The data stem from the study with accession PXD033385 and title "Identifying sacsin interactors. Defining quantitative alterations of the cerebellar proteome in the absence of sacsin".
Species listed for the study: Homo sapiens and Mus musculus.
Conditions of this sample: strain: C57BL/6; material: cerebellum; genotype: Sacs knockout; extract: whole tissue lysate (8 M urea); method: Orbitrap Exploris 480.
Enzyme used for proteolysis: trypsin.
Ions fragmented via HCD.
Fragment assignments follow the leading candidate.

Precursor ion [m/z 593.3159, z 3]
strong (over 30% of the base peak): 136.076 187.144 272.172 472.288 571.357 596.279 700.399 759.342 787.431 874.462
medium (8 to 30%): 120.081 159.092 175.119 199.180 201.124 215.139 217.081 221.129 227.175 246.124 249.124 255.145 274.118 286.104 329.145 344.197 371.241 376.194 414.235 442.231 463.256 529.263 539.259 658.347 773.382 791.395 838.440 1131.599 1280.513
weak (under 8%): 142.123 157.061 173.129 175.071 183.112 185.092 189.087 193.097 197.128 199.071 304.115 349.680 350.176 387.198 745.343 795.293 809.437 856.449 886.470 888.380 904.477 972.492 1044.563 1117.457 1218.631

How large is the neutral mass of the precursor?
1776.926 Da, found by subtracting 1.00728 from the m/z and multiplying the difference by 3.

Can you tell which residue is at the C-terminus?
Arginine, R.

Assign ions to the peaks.
175.119 (y1 +R), 272.172 (y2 +P), 371.241 (y3 +V), 472.288 (y4 +T), 571.357 (y5 +V), 700.399 (y6 +E), 787.431 (y7 +S), 874.462 (y8 +S), 1044.563 (y10 +GI), 1131.599 (y11 +S), 1218.631 (y12 +S), 658.347 (y13++ +P), 215.139 (b2 +IT), 463.256 (b4 +FT), 791.395 (b8), 904.477 (b9 +I), 255.145 (y2-NH3), 856.449 (y8-H2O), 197.128 (b2-H2O), 344.197 (b3-H2O), 773.382 (b8-H2O), 886.470 (b9-H2O), 187.144 (a2), 157.061 (internal SS-H2O), 173.129 (internal IS-CO), 175.071 (internal SS), 183.112 (internal IS-H2O), 185.092 (internal PS), 189.087 (internal SE-CO), 199.071 (internal SE-H2O), 201.124 (internal IS), 217.081 (internal SE), 221.129 (internal TF-CO), 249.124 (internal TF), 286.104 (internal SSE-H2O), 304.115 (internal SSE), 329.145 (internal PSSG), 442.231 (internal PSSGI), 529.263 (internal PSSGIS), 120.081 (F immonium)

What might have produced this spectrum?
ITFTPSSGISSEVTVPR
Confidence in the match: high, 99%
Runners-up: none found
Likely also present: LISWYDNEYGYSNR, 3+, precursor 593.94. Ions: 227.175 (b2), 376.194 (y3), 539.259 (y4), 596.279 (y5), 759.342 (y6), 888.380 (y7), 1117.457 (y9), 1280.513 (y10)